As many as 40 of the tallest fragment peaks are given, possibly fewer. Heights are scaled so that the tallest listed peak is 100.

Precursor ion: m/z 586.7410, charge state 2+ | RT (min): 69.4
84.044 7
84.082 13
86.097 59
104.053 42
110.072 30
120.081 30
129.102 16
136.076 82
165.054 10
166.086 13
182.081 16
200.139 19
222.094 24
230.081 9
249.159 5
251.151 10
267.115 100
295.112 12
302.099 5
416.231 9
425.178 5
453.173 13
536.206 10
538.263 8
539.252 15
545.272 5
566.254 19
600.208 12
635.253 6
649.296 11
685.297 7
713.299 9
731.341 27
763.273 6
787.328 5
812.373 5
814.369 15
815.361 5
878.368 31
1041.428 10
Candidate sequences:
1) MYM[Oxidation]GEEHLF	high, 99%
Formula: C52H73N11O16S2 | Calculated monoisotopic mass: 1171.4678 Da | Mass error: -0.3 ppm | Share of listed intensity explained: 67% | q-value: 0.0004 | From protein: Heat shock protein 105 kDa (HSPH1, Q92598) | Residues: 104-112 | Organism: Homo sapiens | Neutral mass: 1171.467 Da | Order not fixed by the main ion series: G4-E5, H7-L8
Annotated peaks: Imm-E-H2O = 84.044 | Imm-L/I = 86.097 | Imm-M = 104.053 | Imm-H = 110.072 | Imm-F = 120.081 | Imm-Y = 136.076 | y1 = 166.086 | int(HL) = 251.151 | a2 = 267.115 | b2 = 295.112 | y3 = 416.231 | int(GEEH) = 453.173 | y4 = 545.272 | y6 = 731.341 | y7-CH4SO = 814.369 | y7 = 878.368 | y8 = 1041.428

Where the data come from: Sample from Homo sapiens. Protease: none. Spectrometer: orbitrap.